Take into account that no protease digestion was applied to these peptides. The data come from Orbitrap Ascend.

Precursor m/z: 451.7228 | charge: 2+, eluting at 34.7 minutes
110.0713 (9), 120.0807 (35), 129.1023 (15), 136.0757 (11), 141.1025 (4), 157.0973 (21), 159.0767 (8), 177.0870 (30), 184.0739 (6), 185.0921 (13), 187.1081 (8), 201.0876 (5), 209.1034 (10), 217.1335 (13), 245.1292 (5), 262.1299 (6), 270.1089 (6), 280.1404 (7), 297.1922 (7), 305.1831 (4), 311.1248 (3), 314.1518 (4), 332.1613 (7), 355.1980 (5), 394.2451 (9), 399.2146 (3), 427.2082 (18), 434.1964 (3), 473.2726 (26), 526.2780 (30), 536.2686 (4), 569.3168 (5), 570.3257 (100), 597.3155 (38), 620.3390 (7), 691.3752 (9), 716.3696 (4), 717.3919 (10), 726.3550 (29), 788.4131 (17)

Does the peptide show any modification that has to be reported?
No, none to report.

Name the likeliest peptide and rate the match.
HAAFVAESA
Est. probability: 0.99
Also possible: -

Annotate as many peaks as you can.
177.0870: y2, 209.1034: b2, 280.1404: b3, 427.2082: b4, 526.2780: b5, 597.3155: b6, 726.3550: b7, 159.0767: y2-H2O, 262.1299: b3-H2O, 399.2146: a4, 569.3168: a6, 110.0713: imm(H), 120.0807: imm(F)